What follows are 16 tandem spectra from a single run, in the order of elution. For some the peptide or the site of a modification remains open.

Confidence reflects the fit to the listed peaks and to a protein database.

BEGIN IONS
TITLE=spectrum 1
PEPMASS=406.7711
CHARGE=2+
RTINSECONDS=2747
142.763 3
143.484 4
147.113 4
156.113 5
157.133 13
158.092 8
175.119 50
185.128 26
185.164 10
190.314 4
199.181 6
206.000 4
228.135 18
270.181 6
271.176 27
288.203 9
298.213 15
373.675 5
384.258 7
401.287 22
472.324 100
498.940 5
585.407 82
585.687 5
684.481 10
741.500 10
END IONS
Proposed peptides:
1. AGVALLLR | good, 90%
Matched peaks: y1 (175.119) | y2 (288.203) | y3 (401.287) | y5 (585.407) | y6 (684.481) | y7 (741.500) | b3 (228.135) | y1-NH3 (158.092) | y2-NH3 (271.176) | y3-NH3 (384.258) | internal AL-CO (157.133) | internal AL (185.128) | internal ALL (298.213)

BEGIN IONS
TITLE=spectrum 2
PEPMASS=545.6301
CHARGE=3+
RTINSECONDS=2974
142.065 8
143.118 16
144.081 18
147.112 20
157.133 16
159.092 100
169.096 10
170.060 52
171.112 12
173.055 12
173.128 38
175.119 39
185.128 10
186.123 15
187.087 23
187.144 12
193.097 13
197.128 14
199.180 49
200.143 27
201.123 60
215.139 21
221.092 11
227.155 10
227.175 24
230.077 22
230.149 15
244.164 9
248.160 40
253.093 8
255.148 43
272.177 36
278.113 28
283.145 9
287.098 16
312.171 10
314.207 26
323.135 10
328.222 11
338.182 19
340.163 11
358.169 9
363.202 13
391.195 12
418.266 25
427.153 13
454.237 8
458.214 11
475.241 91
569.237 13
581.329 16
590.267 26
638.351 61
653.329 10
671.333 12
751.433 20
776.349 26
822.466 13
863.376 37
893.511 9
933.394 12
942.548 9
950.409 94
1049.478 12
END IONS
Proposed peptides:
1. LINDNTAAALGYGITK | firm, 99%
Matched peaks: y1 (147.112) | y2 (248.160) | y4 (418.266) | y5 (581.329) | y6 (638.351) | y7 (751.433) | y8 (822.466) | y9 (893.511) | b2 (227.175) | b6 (671.333) | y2-H2O (230.149) | y4-NH3 2+ (201.123) | b6-H2O (653.329) | a2 (199.180) | internal GYG (278.113) | internal NTAA (358.169) | internal LGYG (391.195)
Probable second peptide in the scan: WLGDNVSSWDHYR, charge 3, m/z 545.58; its peaks: y1 (175.119) | y2 (338.182) | y3 (475.241) | y4 (590.267) | y5 (776.349) | y6 (863.376) | y7 (950.409) | y8 (1049.478)

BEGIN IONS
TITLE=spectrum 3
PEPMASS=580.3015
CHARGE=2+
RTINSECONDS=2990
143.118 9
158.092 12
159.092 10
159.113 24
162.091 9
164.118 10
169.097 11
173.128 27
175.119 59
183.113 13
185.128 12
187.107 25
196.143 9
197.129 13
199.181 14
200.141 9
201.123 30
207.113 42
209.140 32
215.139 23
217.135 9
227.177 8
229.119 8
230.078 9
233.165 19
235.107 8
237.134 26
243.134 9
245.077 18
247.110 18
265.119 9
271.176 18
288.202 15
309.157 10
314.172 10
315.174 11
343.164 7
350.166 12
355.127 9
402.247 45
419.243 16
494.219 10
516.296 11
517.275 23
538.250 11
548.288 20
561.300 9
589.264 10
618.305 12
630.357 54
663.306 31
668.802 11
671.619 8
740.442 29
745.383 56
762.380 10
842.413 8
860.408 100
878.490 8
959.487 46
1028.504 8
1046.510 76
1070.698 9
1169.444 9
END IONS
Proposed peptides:
1. ISVDDLDNLR | firm, 99%
Matched peaks: y1 (175.119) | y2 (288.202) | y3 (402.247) | y4 (517.275) | y5 (630.357) | y6 (745.383) | y7 (860.408) | y8 (959.487) | y9 (1046.510) | b2 (201.123) | y1-NH3 (158.092) | y2-NH3 (271.176) | y9-H2O (1028.504) | b2-H2O (183.113) | a2 (173.128) | internal SV-CO (159.113) | internal SV-H2O (169.097) | internal SV (187.107) | internal DL (229.119) | internal DN (230.078) | internal LDN (343.164)

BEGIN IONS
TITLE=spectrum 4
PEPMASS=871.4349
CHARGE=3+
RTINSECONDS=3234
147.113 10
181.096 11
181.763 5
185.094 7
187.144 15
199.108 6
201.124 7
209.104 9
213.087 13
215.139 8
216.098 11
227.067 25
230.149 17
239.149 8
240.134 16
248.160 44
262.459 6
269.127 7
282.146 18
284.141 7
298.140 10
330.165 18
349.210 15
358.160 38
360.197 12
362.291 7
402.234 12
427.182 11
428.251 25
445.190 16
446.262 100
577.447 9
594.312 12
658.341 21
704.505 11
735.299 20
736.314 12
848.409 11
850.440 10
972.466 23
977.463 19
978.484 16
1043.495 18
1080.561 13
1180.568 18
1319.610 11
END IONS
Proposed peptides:
1. [Acetyl]-SDLSQKFETLQLHAGQEPDPTTK | firm, 99%
Matched peaks: y1 (147.113) | y2 (248.160) | y3 (349.210) | y4 (446.262) | y6 (658.341) | y9 (972.466) | y10 (1043.495) | y11 (1180.568) | b3 (358.160) | b4 (445.190) | b7 (848.409) | b8 (977.463) | y2-H2O (230.149) | y4-H2O (428.251) | b2-H2O (227.067) | b4-H2O (427.182) | a3 (330.165) | internal PT-H2O (181.096) | internal PD-CO (185.094) | internal TL-CO (187.144) | internal PT (199.108) | internal LS (201.124) | internal HA (209.104) | internal PD (213.087) | internal TL (215.139) | internal SQ (216.098)

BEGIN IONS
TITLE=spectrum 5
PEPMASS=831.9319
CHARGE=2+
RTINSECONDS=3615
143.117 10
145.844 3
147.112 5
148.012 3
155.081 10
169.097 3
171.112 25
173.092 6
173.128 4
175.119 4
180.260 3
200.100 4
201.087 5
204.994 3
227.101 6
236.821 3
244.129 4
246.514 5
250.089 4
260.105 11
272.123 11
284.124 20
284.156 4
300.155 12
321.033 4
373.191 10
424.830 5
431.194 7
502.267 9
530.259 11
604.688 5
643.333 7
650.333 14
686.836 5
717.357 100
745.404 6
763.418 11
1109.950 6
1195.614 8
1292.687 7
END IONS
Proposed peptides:
1. VAEAPGEFVITSISDK | good, 90%
Matched peaks: y1 (147.112) | y6 (650.333) | y7 (763.418) | y11 (1195.614) | b2 (171.112) | b3 (300.155) | y2-H2O (244.129) | y7-H2O (745.404) | a2 (143.117) | internal AEA (272.123) | internal PGE (284.124) | internal PGEF (431.194) | internal PGEFV (530.259)

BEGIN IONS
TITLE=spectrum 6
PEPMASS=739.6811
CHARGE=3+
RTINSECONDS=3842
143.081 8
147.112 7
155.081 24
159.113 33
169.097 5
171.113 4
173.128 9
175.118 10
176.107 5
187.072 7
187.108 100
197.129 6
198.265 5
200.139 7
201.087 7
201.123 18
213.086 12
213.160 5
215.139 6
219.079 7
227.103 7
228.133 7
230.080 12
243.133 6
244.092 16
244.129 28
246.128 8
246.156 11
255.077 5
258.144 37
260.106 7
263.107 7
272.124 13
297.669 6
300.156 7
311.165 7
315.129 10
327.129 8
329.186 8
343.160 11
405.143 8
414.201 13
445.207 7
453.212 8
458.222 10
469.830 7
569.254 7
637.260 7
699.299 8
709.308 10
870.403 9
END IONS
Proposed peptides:
1. SVAAEPDNTGTSVSMADQVLGPA | tentative, 60%
2. another sequence or form | tentative, 40%
Matched peaks: y3 (244.129) | b2 (187.108) | b3 (258.144) | b4 (329.186) | b5 (458.222) | b2-H2O (169.097) | a2 (159.113) | internal AAE (272.124) | internal ADQ (315.129) | internal PDN (327.129) | internal DQV (343.160) | internal SMAD (405.143) | internal ADQV (414.201)

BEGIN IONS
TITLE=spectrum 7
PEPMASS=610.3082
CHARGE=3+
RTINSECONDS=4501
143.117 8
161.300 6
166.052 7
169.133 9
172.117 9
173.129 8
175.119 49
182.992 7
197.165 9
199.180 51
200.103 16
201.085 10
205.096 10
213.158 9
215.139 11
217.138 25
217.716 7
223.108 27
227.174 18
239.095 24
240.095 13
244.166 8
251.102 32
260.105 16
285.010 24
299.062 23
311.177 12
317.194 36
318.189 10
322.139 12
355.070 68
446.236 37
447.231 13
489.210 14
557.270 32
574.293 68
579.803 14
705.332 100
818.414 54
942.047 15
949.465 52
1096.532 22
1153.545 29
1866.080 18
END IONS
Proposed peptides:
1. IISYAQGFMLMQEAAR | firm, 99%
Matched peaks: y1 (175.119) | y3 (317.194) | y4 (446.236) | y5 (574.293) | y6 (705.332) | y7 (818.414) | y8 (949.465) | y9 (1096.532) | y10 (1153.545) | b2 (227.174) | y5-NH3 (557.270) | a2 (199.180) | internal AQ (200.103) | internal EA (201.085) | internal GF (205.096) | internal SY-CO (223.108) | internal SY (251.102) | internal MQ (260.105) | internal SYA (322.139)

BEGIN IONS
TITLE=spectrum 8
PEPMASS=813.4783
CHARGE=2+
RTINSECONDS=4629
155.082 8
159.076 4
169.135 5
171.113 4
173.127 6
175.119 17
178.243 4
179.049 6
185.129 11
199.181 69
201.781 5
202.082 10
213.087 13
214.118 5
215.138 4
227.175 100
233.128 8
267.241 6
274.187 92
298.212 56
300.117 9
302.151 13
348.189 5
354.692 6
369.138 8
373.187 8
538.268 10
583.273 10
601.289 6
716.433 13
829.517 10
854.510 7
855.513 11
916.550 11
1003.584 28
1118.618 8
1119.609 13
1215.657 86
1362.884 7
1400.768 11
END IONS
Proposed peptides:
1. LIALPDSSITIIDVR | firm, 99%
Matched peaks: y1 (175.119) | y2 (274.187) | y6 (716.433) | y7 (829.517) | y8 (916.550) | y9 (1003.584) | y10 (1118.618) | y11 (1215.657) | b2 (227.175) | b3 (298.212) | a2 (199.181) | internal IA (185.129) | internal PD (213.087) | internal IT (215.138) | internal PDS (300.117)

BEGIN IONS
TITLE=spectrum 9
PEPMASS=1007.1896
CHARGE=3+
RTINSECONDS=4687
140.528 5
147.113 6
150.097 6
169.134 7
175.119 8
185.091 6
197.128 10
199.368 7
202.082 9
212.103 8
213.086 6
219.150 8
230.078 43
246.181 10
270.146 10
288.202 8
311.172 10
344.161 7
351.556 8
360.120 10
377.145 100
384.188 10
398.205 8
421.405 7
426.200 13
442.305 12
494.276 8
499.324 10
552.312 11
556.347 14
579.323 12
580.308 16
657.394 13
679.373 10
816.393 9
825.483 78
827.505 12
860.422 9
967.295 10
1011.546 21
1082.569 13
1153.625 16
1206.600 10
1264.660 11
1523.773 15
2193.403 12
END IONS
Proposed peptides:
1. NDFVQTNVAGTVHLLEQAAGEPATGGPVVK | good, 90%
Matched peaks: y1 (147.113) | y2 (246.181) | y4 (442.305) | y5 (499.324) | y6 (556.347) | y7 (657.394) | y9 (825.483) | y11 (1011.546) | y13 (1153.625) | b2 (230.078) | b3 (377.145) | y14-NH3 (1264.660) | b3-NH3 (360.120) | a2 (202.082) | internal PV-CO (169.134) | internal PV (197.128) | internal GGP (212.103) | internal PAT (270.146) | internal GGPV (311.172) | internal PATGG (384.188)

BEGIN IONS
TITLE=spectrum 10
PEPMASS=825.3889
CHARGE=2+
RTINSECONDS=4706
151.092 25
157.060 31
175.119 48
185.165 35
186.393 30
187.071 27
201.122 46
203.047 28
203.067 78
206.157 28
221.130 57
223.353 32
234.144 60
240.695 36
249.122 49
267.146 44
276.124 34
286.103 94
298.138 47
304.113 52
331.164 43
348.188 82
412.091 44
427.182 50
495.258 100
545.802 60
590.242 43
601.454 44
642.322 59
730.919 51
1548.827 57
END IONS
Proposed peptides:
1. SDTFEDSLLFFNSK | good, 90%
Matched peaks: y2 (234.144) | y3 (348.188) | y4 (495.258) | y5 (642.322) | b2 (203.067) | b3 (304.113) | y3-NH3 (331.164) | b3-H2O (286.103) | a3 (276.124)

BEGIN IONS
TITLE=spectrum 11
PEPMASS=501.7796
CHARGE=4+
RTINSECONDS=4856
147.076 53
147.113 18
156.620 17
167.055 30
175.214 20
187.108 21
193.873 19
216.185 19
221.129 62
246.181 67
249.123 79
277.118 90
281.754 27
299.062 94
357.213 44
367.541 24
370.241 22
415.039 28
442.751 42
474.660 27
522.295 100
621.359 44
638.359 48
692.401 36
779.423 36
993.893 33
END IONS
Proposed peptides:
1. KGQDKVIDDLLSAVFEVK | good, 90%
Matched peaks: y1 (147.113) | y2 (246.181) | y4 (522.295) | y5 (621.359) | y6 (692.401) | y7 (779.423) | b8 2+ (442.751) | y3-H2O (357.213) | b6-H2O (638.359)

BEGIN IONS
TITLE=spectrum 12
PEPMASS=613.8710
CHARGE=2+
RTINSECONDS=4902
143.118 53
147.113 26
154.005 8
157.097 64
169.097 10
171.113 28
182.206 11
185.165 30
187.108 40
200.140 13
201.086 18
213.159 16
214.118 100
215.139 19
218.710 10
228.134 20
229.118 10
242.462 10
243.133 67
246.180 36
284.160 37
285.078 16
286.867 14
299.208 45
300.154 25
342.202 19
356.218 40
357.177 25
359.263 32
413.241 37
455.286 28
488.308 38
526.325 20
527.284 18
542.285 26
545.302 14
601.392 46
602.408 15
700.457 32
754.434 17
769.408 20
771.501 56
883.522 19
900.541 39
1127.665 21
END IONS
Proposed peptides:
1. VGGLEAVLELVK | firm, 99%
Matched peaks: y1 (147.113) | y2 (246.180) | y3 (359.263) | y4 (488.308) | y5 (601.392) | y6 (700.457) | y7 (771.501) | y8 (900.541) | y11 (1127.665) | b2 (157.097) | b3 (214.118) | b6 (527.284) | y8-NH3 (883.522) | internal GL-CO (143.118) | internal GL (171.113) | internal VL-CO (185.165) | internal EA (201.086) | internal VL (213.159) | internal LE-CO (215.139) | internal GGL (228.134) | internal LE (243.133) | internal GLE (300.154) | internal VLE (342.202) | internal LEL (356.218) | internal GGLE (357.177) | internal LEAV (413.241) | internal VLEL (455.286)

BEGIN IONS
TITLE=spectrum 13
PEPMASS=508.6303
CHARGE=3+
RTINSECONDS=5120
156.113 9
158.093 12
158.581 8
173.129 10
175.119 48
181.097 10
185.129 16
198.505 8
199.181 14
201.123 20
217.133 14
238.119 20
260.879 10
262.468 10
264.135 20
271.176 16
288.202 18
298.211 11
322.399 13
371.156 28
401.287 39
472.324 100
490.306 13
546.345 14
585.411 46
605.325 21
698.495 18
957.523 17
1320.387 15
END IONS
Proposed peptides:
1. VGPTTPASDLLALLR | good, 90%
Matched peaks: y1 (175.119) | y2 (288.202) | y3 (401.287) | y4 (472.324) | y5 (585.411) | y6 (698.495) | y1-NH3 (158.093) | y2-NH3 (271.176) | internal LA (185.129) | internal LLA (298.211) | internal PASD (371.156)

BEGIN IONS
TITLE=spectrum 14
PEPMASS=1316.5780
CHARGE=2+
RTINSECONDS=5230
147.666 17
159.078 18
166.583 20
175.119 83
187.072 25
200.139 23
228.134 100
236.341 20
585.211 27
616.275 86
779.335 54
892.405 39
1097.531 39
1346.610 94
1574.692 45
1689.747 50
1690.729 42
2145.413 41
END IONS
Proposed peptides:
1. LNLDADDGEDLDSYGFLYYYDR | good, 90%
Matched peaks: y1 (175.119) | y4 (616.275) | y5 (779.335) | y6 (892.405) | y10 (1346.610) | y12 (1574.692) | y13 (1689.747) | b2 (228.134) | a2 (200.139) | internal DA-CO (159.078) | internal DA (187.072)

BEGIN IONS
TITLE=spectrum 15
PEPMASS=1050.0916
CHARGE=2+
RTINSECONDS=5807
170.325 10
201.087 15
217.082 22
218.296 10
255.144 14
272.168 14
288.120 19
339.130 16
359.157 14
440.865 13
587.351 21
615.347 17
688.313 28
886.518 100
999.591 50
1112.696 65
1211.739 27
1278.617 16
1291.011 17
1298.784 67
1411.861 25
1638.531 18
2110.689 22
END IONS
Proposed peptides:
1. SEISAEAISVLLPGTFVLPR | good, 90%
Matched peaks: y2 (272.168) | y8 (886.518) | y9 (999.591) | y10 (1112.696) | y11 (1211.739) | y12 (1298.784) | y13 (1411.861) | b2 (217.082) | b7 (688.313) | y2-NH3 (255.144) | internal AE (201.087) | internal SAE (288.120) | internal SAEA (359.157) | internal PGTFVL (615.347)

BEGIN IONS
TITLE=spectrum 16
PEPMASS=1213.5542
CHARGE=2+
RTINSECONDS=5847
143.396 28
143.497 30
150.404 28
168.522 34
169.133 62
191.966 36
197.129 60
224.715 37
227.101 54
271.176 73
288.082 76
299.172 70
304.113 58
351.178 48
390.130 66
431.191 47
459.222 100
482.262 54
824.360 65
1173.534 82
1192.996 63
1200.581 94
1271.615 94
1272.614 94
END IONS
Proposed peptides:
1. GDDYFPVFDVAPEIESYSFTK | tentative, 60%
2. another sequence or form | tentative, 40%
Matched peaks: y4 (482.262) | y10 (1200.581) | y11 (1271.615) | b3 (288.082) | internal PVFD (459.222) | y11 isotope (1272.614)

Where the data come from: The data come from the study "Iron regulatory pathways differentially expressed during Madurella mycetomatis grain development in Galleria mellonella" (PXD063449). Sample source (organism): Madurella mycetomatis. Sample details: strain: MM55; material: mycelia; treatment: iron limitation; time: 7 days; medium: iron-deplete yeast nitrogen base with glucose and glutamine, pH 6.5; extract: SDS lysate, FASP tryptic digest. Digestion was done with trypsin. Instrument used: Q Exactive. Fragmentation used: HCD.